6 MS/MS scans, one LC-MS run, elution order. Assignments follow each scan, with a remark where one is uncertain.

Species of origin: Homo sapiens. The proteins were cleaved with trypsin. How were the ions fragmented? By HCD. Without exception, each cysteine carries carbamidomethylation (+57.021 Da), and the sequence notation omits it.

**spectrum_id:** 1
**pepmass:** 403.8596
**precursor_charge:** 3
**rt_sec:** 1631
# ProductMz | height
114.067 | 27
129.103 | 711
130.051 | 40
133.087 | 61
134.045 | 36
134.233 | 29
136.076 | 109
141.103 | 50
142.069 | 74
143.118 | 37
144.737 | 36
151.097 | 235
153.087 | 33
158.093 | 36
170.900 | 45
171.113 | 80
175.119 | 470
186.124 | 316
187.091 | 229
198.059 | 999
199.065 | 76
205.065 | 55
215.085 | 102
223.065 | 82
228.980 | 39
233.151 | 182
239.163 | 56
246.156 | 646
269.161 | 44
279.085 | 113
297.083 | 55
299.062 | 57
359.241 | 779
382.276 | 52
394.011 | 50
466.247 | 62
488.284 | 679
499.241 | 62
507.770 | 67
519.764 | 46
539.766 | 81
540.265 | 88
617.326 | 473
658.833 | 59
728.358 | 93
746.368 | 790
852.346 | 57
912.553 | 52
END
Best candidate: MM(ox)GKEEEIAR (confidence 0.85) / M(ox)MGKEEEIAR (confidence 0.10)
The fragments leave the site open.
Backbone bonds with an ion: 8 of 9
Neutral mass: 1208.557 Da
Ions assigned, taking the likeliest candidate:
- 175.119: y1
- 246.156: y2
- 359.241: y3
- 488.284: y4
- 617.326: y5
- 746.368: y6
- 466.247: y8²⁺
- 539.766: y9²⁺
- 279.085: b2
- 158.093: y1-NH3
- 728.358: y6-H2O
- 215.085: b2-CH4SO
- 186.124: int. GK
- 205.065: int. M(ox)G
- 540.265: y9²⁺ M+1

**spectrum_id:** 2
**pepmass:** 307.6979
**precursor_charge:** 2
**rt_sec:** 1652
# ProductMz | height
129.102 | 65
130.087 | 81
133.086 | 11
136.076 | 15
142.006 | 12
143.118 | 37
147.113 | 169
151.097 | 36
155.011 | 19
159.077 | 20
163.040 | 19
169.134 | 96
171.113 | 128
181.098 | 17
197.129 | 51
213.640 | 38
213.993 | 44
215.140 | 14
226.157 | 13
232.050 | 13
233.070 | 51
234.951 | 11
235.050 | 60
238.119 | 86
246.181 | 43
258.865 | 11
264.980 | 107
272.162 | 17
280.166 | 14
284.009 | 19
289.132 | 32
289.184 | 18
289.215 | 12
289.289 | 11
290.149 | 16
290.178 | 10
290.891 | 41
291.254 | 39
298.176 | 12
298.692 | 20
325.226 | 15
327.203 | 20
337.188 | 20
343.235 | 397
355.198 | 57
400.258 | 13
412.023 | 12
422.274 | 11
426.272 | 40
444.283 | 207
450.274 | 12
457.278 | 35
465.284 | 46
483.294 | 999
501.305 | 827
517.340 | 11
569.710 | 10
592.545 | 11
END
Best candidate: IGTPVK (confidence 0.70) / LGTPVK (confidence 0.30)
Leucine and isoleucine cannot be told apart here.
Neutral mass: 613.381 Da
Ions assigned, taking the likeliest candidate:
- 147.113: y1
- 246.181: y2
- 343.235: y3
- 444.283: y4
- 501.305: y5
- 171.113: b2
- 272.162: b3
- 129.102: y1-H2O
- 130.087: y1-NH3
- 325.226: y3-H2O
- 426.272: y4-H2O
- 213.640: y4-H2O²⁺
- 483.294: y5-H2O
- 450.274: b5-H2O
- 143.118: a2
- 298.692: p-H2O²⁺
- 159.077: int. GT
- 169.134: int. PV-CO
- 197.129: int. PV
- 280.166: int. TPV-H2O
- 298.176: int. TPV
- 355.198: int. GTPV

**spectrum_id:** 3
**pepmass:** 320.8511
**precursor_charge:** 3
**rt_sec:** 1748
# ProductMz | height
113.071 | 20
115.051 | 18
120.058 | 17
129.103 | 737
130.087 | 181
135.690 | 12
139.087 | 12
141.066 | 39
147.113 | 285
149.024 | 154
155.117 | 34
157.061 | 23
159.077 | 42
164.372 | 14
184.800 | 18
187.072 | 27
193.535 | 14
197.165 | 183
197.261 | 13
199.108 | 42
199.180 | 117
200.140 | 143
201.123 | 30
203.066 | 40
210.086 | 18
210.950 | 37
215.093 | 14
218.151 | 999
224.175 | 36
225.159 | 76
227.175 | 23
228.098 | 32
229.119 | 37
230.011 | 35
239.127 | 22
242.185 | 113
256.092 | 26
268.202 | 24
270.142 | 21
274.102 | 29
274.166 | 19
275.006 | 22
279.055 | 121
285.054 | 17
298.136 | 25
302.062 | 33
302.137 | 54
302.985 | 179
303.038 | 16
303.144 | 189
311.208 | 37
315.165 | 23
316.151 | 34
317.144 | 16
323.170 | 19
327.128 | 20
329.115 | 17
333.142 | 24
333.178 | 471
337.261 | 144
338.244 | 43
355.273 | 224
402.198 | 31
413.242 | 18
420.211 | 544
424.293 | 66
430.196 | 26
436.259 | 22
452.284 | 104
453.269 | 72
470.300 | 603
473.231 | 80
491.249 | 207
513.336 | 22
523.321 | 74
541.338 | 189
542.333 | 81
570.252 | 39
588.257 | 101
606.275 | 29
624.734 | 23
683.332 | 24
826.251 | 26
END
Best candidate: KLLDASDAK (confidence 0.99)
Backbone bonds with an ion: 7 of 8
Neutral mass: 959.531 Da
Ions assigned:
- 147.113: y1
- 218.151: y2
- 333.178: y3
- 420.211: y4
- 491.249: y5
- 606.275: y6
- 242.185: b2
- 355.273: b3
- 470.300: b4
- 541.338: b5
- 129.103: y1-H2O
- 130.087: y1-NH3
- 200.140: y2-H2O
- 201.123: y2-NH3
- 315.165: y3-H2O
- 316.151: y3-NH3
- 402.198: y4-H2O
- 224.175: b2-H2O
- 225.159: b2-NH3
- 337.261: b3-H2O
- 338.244: b3-NH3
- 452.284: b4-H2O
- 453.269: b4-NH3
- 523.321: b5-H2O
- 141.066: int. AS-H2O
- 159.077: int. AS
- 187.072: int. DA
- 199.180: int. LL-CO
- 203.066: int. SD
- 227.175: int. LL
- 229.119: int. LD
- 256.092: int. DAS-H2O
- 274.102: int. DAS
- 413.242: int. LLDA

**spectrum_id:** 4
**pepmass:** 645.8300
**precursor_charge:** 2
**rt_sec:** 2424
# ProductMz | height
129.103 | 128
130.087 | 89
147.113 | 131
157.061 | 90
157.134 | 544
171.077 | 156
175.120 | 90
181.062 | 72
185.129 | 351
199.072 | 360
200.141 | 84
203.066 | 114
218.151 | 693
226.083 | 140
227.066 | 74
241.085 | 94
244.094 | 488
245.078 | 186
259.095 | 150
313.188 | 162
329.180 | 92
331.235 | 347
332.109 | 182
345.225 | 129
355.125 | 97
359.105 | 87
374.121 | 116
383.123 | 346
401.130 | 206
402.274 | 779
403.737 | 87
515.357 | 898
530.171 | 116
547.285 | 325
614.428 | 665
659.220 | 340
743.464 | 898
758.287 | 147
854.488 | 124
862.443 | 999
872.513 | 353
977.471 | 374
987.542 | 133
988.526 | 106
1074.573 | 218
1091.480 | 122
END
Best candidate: Q(deam)SSDEEVIALAK (confidence 0.85)
Backbone bonds with an ion: 10 of 11
Neutral mass: 1289.645 Da
Ions assigned:
- 147.113: y1
- 218.151: y2
- 331.235: y3
- 402.274: y4
- 515.357: y5
- 614.428: y6
- 743.464: y7
- 872.513: y8
- 987.542: y9
- 1074.573: y10
- 129.103: y1-H2O
- 130.087: y1-NH3
- 200.141: y2-H2O
- 199.072: b2-H2O
- 401.130: b4-H2O
- 530.171: b5-H2O
- 659.220: b6-H2O
- 758.287: b7-H2O
- 157.134: int. IA-CO
- 185.129: int. IA
- 203.066: int. SD
- 227.066: int. DE-H2O
- 241.085: int. EE-H2O
- 245.078: int. DE
- 259.095: int. EE
- 332.109: int. SDE
- 374.121: int. DEE

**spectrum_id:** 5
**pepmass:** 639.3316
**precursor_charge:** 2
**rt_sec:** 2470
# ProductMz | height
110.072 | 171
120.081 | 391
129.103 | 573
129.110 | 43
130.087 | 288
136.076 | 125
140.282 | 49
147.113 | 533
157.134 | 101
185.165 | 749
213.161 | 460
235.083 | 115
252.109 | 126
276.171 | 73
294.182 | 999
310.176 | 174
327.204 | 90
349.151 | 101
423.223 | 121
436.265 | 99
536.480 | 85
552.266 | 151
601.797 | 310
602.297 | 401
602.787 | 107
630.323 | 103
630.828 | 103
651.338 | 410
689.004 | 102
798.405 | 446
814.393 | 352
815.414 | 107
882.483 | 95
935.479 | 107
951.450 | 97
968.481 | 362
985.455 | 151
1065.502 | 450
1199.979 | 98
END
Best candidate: (carb)-LVSHFVEEFK (confidence 0.99)
Backbone bonds with an ion: 7 of 9
Neutral mass: 1276.649 Da
Ions assigned:
- 147.113: y1
- 294.182: y2
- 423.223: y3
- 552.266: y4
- 651.338: y5
- 798.405: y6
- 935.479: y7
- 130.087: y1-NH3
- 276.171: y2-H2O
- 129.103: a1
- 630.323: p-H2O²⁺
- 630.828: p-NH3²⁺
- 110.072: imm H
- 120.081: imm F

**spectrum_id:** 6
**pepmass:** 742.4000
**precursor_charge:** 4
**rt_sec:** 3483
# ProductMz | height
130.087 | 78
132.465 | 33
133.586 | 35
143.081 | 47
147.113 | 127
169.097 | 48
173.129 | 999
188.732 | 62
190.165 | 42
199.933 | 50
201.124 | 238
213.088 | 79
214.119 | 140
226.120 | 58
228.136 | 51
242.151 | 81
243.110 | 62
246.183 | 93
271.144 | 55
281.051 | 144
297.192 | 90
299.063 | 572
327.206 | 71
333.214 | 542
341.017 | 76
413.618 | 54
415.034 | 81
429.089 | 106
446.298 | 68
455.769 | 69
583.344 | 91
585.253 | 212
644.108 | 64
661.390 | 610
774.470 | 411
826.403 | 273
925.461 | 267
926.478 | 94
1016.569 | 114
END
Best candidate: SIPDSVGELQVIELN(deam)LNQNQISQISVK (confidence 0.25) / SIPDSVGELQVIELNLN(deam)QNQISQISVK (confidence 0.25) / SIPDSVGELQ(deam)VIELNLNQNQISQISVK (confidence 0.15) / SIPDSVGELQVIELNLNQ(deam)NQISQISVK (confidence 0.15)
The fragments leave the site open.
Neutral mass: 2965.571 Da
Ions assigned, taking the likeliest candidate:
- 147.113: y1
- 246.183: y2
- 333.214: y3
- 446.298: y4
- 661.390: y6
- 774.470: y7
- 1016.569: y9
- 201.124: b2
- 130.087: y1-NH3
- 173.129: a2
- 213.088: int. PD
- 228.136: int. QV
- 242.151: int. LQ
- 243.110: int. NQ
- 585.253: int. PDSVGE